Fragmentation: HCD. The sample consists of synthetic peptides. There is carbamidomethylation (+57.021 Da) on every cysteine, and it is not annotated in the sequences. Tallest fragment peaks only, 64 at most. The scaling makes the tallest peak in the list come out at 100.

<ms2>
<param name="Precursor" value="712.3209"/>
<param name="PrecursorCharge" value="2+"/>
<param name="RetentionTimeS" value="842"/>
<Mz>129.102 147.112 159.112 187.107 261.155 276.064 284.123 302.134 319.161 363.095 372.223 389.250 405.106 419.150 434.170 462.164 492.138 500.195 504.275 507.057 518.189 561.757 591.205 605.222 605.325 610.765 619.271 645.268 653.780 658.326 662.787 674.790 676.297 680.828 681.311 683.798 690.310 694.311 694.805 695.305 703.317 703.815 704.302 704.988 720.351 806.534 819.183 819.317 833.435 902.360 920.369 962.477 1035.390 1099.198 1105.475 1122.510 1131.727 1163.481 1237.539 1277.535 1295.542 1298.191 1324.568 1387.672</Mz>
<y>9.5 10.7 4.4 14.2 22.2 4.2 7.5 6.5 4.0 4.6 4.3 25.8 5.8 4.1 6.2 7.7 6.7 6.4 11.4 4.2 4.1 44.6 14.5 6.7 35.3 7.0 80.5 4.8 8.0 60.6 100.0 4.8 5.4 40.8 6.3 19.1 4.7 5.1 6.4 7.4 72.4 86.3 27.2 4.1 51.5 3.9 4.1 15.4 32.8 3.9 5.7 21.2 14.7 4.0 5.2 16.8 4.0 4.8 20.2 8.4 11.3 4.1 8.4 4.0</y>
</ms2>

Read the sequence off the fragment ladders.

Precursor (2+) at m/z 712.3209: neutral mass 1422.627 Da.

Beginning at water plus a proton (19.018), read the y ions from the C-terminus:
y1 147.112: +128.094 = K
y2 261.155: +114.043 = N
y3 389.250: +128.095 = K
y4 504.275: +115.025 = D
y5 605.325: +101.050 = T
y6 720.351: +115.026 = D
y7 833.435: +113.084 = L/I
y8 962.477: +129.042 = E
y9 1122.510: +160.033 = C(+57.02)
y10 1237.539: +115.029 = D
y11 1324.568: +87.029 = S
Subtracting the last y ion from MH+: 99.07 = V

b series, reading in from the N-terminus, initial value a proton (1.007):
b2 187.107: +186.100 = maybe S + V; order not shown
b3 302.134: +115.027 = D
b4 462.164: +160.030 = C(+57.02)
b5 591.205: +129.041 = E
b7 819.317: +228.112 = maybe D + L/I, or E + V, or M + P; order not shown
b8 920.369: +101.052 = T
b9 1035.390: +115.021 = D
b10 1163.481: +128.091 = K
b11 1277.535: +114.054 = N
Going from the last b ion to the whole peptide (MH+ minus water): 128.09 = K

VSDCEIDTDKNK is the matched peptide, and its calculated mass is 1422.630 Da. The mass differences alone cannot distinguish L from I.

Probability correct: 0.99
Assigned peaks:
- 129.102: y1-H2O+
- 147.112: y1+
- 159.112: a2+
- 187.107: b2+
- 261.155: y2+
- 276.064: DC internal
- 284.123: b3-H2O+
- 302.134: b3+
- 363.095: SDC internal
- 372.223: y3-NH3+
- 389.250: y3+
- 405.106: DCE internal
- 434.170: a4+
- 462.164: b4+
- 492.138: SDCE internal
- 504.275: y4+
- 518.189: DCEI internal
- 561.757: y9++
- 591.205: b5+
- 605.325: y5+
- 610.765: y10-NH3++
- 619.271: y10++
- 653.780: y11-H2O++
- 662.787: y11++
- 703.317: parent-H2O++
- 703.815: parent-NH3++
- 720.351: y6+
- 819.317: b7+
- 833.435: y7+
- 902.360: b8-H2O+
- 920.369: b8+
- 962.477: y8+
- 1035.390: b9+
- 1105.475: y9-NH3+
- 1122.510: y9+
- 1163.481: b10+
- 1237.539: y10+
- 1277.535: b11+
- 1324.568: y11+